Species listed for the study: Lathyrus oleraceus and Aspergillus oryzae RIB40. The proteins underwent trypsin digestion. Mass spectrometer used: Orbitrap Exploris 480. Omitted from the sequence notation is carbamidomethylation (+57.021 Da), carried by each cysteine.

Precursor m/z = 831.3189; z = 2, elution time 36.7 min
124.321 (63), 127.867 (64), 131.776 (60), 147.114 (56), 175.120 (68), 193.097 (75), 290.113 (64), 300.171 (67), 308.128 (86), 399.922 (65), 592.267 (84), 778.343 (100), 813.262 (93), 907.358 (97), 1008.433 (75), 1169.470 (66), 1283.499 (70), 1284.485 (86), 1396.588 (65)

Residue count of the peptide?
Residues: 14.

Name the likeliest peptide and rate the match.
GYSADCTEGEACWR [99%]

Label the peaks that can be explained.
| m/z | ion |
|---|---|
| 778.343 | y(6) |
| 907.358 | y(7) |
| 308.128 | b(3) |
| 592.267 | y(4) |
| 1008.433 | y(8) |
| 193.097 | a(2) |
| 1283.499 | y(10) |
| 175.120 | y(1) |
| 290.113 | b(3)-H2O |

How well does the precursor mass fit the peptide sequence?
Calculated m/z 831.3196 implies an error of -0.8 ppm.

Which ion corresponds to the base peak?
Identity of m/z 778.343: y(6) - the last 6 residues (GEACWR), charge 1+.

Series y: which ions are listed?
y1, y4, y6, y7, y8 and y10.